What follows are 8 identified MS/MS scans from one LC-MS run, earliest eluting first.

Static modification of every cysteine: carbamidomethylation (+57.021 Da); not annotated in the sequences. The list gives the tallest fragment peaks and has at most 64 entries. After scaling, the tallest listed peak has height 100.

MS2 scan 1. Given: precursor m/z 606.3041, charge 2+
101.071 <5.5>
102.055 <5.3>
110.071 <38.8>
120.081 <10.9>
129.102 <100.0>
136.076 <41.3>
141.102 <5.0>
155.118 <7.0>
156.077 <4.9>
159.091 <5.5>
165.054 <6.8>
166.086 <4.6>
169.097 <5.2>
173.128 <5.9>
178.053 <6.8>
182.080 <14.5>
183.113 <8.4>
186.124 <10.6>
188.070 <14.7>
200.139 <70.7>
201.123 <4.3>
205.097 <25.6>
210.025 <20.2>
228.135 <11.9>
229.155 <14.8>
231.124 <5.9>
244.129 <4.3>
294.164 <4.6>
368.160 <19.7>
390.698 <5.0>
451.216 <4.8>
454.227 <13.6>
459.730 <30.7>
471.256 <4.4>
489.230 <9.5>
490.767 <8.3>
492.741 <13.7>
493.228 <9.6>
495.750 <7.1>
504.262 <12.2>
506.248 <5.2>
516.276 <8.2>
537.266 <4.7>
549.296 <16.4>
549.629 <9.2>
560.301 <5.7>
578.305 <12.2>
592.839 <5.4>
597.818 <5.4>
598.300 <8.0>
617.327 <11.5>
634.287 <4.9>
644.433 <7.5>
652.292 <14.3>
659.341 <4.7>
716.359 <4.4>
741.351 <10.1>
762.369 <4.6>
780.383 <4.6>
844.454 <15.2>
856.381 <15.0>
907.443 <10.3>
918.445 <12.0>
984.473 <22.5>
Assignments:
205.097  y1
368.160  y2
741.351  y6
856.381  y7
984.473  y8
492.741  y8++
549.296  y9++
228.135  b2
471.256  b4
659.341  b6
716.359  b7
844.454  b8
504.262  b9++
454.227  b4-NH3
495.750  b9-NH3++
200.139  a2
136.076  imm. Y
159.091  imm. W
Best hit: NIKDSTGKYW 0.99
Explained intensity: 38%

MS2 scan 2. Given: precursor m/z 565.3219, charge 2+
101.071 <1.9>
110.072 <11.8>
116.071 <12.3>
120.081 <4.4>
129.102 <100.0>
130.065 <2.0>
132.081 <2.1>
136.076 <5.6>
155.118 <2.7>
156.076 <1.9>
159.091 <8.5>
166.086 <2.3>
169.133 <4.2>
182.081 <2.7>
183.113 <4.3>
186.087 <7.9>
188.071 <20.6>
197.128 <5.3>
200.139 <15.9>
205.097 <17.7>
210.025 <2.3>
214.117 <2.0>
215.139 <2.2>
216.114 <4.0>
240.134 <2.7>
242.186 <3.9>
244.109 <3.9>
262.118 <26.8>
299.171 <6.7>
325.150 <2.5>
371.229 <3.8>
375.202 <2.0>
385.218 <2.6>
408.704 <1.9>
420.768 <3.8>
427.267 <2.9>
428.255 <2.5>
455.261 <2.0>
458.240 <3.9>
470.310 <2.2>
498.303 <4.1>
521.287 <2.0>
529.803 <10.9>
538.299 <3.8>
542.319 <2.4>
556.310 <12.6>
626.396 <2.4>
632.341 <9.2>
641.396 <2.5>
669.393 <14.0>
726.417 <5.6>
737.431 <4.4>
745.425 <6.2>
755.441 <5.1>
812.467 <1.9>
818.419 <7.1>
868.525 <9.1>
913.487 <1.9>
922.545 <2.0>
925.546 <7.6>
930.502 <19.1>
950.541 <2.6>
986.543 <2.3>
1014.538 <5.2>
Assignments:
205.097  y1
262.118  y2
375.202  y3
632.341  y5
745.425  y6
930.502  y8
529.803  y9++
200.139  b2
385.218  b4
498.303  b5
626.396  b6
755.441  b7
868.525  b8
925.546  b9
244.109  y2-H2O
521.287  y9-NH3++
183.113  b2-NH3
240.134  b3-NH3
737.431  b7-H2O
470.310  a5
299.171  GQI internal
371.229  IKE internal
427.267  KGQI internal
101.071  imm. Q
159.091  imm. W
Best hit: AKGQIKEIGW 0.99
Explained intensity: 39%

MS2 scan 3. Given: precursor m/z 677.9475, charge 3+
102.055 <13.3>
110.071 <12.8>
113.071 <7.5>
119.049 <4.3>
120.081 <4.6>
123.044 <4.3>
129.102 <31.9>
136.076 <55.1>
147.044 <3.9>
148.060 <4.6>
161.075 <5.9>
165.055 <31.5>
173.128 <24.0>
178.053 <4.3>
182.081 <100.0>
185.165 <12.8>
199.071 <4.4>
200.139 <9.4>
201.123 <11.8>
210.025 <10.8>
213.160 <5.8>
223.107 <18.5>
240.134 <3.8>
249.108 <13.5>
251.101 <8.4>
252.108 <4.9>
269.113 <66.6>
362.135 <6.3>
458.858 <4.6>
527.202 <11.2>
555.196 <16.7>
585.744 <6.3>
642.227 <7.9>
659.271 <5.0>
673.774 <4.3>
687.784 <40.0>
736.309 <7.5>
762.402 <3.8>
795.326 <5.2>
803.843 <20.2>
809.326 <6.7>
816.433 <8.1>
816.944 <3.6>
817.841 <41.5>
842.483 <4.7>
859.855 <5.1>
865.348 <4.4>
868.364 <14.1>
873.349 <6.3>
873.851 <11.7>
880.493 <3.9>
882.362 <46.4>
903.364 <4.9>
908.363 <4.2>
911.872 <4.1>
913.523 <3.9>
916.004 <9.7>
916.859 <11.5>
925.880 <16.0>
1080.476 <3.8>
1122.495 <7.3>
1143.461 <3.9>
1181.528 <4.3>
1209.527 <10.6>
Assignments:
182.081  y1
269.113  y2
555.196  b5
642.227  b6
585.744  b13++
659.271  b14++
687.784  b15++
736.309  b16++
817.841  b17++
882.362  b18++
925.880  b19++
251.101  y2-H2O
809.326  b17-NH3++
873.349  b18-H2O++
873.851  b18-NH3++
161.075  a2
527.202  a5
252.108  NH internal
102.055  imm. E
110.071  imm. H
120.081  imm. F
136.076  imm. Y
Best hit: GMDNHSGGGGGSRFGPYESY 0.90
Explained intensity: 58%

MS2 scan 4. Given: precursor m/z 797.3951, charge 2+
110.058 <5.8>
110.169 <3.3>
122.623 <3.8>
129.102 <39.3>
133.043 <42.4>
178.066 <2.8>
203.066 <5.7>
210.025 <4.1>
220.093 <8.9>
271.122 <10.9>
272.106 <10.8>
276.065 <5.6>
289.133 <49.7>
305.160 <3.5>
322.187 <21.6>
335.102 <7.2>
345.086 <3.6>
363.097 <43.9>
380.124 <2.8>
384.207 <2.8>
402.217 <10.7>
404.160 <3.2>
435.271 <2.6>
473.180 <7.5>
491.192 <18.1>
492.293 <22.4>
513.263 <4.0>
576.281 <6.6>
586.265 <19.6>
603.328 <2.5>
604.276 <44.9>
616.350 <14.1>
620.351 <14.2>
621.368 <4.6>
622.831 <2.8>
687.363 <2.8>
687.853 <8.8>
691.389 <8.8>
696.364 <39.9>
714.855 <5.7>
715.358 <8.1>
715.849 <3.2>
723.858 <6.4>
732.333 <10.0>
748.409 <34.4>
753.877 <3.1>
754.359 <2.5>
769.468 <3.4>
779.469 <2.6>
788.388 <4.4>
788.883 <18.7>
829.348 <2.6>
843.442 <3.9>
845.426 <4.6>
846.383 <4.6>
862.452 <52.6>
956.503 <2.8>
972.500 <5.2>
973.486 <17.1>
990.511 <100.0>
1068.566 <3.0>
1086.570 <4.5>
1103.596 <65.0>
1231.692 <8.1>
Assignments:
322.187  y2
435.271  y3
492.293  y4
620.351  y5
691.389  y6
748.409  y7
862.452  y8
990.511  y9
1103.596  y10
1231.692  y11
616.350  y11++
696.364  y12++
753.877  y13++
203.066  b2
363.097  b3
491.192  b4
604.276  b5
732.333  b6
846.383  b7
714.855  b13++
305.160  y2-NH3
603.328  y5-NH3
845.426  y8-NH3
973.486  y9-NH3
1086.570  y10-NH3
687.853  y12-NH3++
345.086  b3-H2O
473.180  b4-H2O
586.265  b5-H2O
829.348  b7-NH3
335.102  a3
576.281  a5
788.388  precursor-H2O++
788.883  precursor-NH3++
276.065  DC internal
289.133  CK internal
402.217  CKI internal
404.160  DCK internal
133.043  imm. C(cam)
715.358  b13++ isotope
Best hit: SDCKIQNGAQGIRF 0.99
Explained intensity: 84%

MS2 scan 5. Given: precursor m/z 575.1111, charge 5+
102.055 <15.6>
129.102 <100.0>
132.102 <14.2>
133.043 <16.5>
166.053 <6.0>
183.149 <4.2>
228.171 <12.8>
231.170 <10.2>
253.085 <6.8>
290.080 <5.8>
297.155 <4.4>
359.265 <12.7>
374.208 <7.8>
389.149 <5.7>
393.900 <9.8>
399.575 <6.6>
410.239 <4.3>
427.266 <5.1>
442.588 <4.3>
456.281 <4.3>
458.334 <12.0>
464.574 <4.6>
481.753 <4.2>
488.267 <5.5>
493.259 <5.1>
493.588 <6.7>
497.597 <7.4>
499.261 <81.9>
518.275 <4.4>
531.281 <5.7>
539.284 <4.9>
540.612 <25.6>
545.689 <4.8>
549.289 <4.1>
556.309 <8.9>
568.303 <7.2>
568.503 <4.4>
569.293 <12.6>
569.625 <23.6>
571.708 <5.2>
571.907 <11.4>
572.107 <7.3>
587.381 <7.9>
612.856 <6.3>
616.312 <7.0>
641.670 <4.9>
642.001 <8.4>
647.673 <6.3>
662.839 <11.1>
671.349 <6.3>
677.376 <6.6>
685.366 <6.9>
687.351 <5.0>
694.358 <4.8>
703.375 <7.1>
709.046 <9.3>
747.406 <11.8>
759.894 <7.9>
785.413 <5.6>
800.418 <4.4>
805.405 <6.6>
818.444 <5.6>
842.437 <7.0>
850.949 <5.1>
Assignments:
132.102  y1
231.170  y2
359.265  y3
458.334  y4
587.381  y5
747.406  y6
374.208  y6++
818.444  y7
759.894  y13++
427.266  b4
556.309  b5
612.856  b11++
677.376  b12++
785.413  b14++
842.437  b15++
647.673  b17+++
685.366  b18+++
709.046  b19+++
805.405  b21+++
297.155  b3-NH3
410.239  b4-NH3
539.284  b5-NH3
571.708  precursor-NH3^5
389.149  CEV internal
456.281  EVKV internal
102.055  imm. E
133.043  imm. C(cam)
571.907  precursor-NH3^5 isotope
572.107  precursor-NH3^5 2nd isotope
Best hit: KANLEKNKQGLETDNKELACEVKVL 0.99
Explained intensity: 36%

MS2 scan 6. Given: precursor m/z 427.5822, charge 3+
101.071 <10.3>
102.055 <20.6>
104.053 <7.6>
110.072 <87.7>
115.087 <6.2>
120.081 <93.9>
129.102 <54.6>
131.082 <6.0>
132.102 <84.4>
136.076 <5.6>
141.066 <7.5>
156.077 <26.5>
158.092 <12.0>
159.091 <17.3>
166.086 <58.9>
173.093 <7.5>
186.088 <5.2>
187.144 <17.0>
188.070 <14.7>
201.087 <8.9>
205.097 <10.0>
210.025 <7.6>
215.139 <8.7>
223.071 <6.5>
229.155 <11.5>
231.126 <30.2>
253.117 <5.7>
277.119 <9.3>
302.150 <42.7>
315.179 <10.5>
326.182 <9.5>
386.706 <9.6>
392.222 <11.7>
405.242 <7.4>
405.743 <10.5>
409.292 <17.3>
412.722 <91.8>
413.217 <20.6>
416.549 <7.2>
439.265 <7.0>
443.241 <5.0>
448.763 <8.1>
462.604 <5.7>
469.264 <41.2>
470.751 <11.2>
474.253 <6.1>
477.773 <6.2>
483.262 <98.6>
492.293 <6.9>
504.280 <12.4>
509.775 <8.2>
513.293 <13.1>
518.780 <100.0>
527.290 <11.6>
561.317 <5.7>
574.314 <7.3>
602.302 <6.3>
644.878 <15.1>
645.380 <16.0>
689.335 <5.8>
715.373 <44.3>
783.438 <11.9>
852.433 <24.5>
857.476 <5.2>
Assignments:
132.102  y1
448.763  y9++
715.373  b7
852.433  b8
483.262  b9++
518.780  b10++
504.280  y10-H2O++
120.081  b2-NH3++
474.253  b9-H2O++
509.775  b10-H2O++
173.093  TA internal
102.055  imm. E
110.072  imm. H
Best hit: VRETTAGHLALL 0.99
Explained intensity: 44%

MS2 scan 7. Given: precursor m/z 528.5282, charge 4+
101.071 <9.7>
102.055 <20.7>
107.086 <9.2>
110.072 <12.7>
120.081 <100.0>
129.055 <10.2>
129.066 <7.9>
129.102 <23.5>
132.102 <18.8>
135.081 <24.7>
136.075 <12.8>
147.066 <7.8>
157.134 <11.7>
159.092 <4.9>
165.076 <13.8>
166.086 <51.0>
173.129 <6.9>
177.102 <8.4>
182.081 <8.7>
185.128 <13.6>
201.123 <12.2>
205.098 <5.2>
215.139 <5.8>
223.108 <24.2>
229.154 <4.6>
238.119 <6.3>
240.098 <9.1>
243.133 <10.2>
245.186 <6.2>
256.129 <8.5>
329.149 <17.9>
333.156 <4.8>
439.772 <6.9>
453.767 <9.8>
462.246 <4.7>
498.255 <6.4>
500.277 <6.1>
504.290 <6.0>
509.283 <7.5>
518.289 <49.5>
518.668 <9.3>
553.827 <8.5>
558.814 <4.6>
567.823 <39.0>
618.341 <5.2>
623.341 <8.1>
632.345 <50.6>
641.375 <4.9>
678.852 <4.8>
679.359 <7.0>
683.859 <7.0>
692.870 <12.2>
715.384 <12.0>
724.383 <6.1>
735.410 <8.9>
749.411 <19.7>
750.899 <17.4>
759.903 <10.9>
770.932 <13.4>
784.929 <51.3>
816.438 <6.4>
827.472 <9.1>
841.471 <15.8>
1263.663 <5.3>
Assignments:
166.086  y1
223.108  y2
453.767  b9++
518.289  b10++
567.823  b11++
632.345  b12++
724.383  b14++
759.903  b15++
816.438  b16++
205.098  y2-H2O
333.156  y3-H2O
509.283  b10-H2O++
558.814  b11-H2O++
623.341  b12-H2O++
715.384  b14-H2O++
750.899  b15-H2O++
157.134  AL-CO internal
185.128  AL internal
215.139  LE-CO internal
238.119  PSA-H2O internal
243.133  LE internal
256.129  PSA internal
498.255  PSALE internal
101.071  imm. Q
102.055  imm. E
110.072  imm. H
120.081  imm. F
Best hit: ATKARAHGLEVEPSALEQGF 0.90
Explained intensity: 55%

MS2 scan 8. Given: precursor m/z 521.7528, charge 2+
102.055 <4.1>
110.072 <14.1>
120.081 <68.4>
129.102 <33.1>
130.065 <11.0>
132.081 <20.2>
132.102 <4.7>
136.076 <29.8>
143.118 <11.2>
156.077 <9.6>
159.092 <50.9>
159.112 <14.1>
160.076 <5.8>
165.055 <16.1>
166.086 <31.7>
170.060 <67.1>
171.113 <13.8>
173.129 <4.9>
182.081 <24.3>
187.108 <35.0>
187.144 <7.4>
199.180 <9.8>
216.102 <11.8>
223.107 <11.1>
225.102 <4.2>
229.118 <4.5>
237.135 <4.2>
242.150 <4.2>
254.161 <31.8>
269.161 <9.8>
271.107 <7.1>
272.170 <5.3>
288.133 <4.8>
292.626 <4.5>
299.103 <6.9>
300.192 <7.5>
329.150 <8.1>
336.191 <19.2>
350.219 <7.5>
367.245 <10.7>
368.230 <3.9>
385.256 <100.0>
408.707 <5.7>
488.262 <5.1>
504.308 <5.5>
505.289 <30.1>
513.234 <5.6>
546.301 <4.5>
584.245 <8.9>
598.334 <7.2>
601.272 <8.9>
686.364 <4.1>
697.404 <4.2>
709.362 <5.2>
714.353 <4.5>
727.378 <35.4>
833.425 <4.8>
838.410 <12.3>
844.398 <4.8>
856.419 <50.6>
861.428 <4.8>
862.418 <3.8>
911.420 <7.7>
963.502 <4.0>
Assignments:
182.081  y1
329.150  y2
598.334  y4
727.378  y5
856.419  y6
601.272  b4
714.353  b5
861.428  b6
709.362  y5-H2O
838.410  y6-H2O
584.245  b4-NH3
292.626  b4-NH3++
844.398  b6-NH3
288.133  a2
686.364  a5
833.425  a6
546.301  ERIF internal
102.055  imm. E
120.081  imm. F
136.076  imm. Y
159.092  imm. W
Best hit: WEERIFY 0.99
Explained intensity: 36%

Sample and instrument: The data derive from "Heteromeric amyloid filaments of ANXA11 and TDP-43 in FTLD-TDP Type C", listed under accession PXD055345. The biological source of the sample is Homo sapiens. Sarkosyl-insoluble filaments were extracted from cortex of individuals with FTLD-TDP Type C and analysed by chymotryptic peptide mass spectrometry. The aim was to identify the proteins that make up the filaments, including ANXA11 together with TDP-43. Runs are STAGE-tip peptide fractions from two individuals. Sample details: material: prefrontal cortex, sarkosyl-insoluble filament extract; clinical group: FTLD-TDP type C; extract: sarkosyl-insoluble, chymotrypsin digest; fraction: 3. Digestion was done with chymotrypsin. Fragment spectra were generated by HCD and measured on Q Exactive Plus.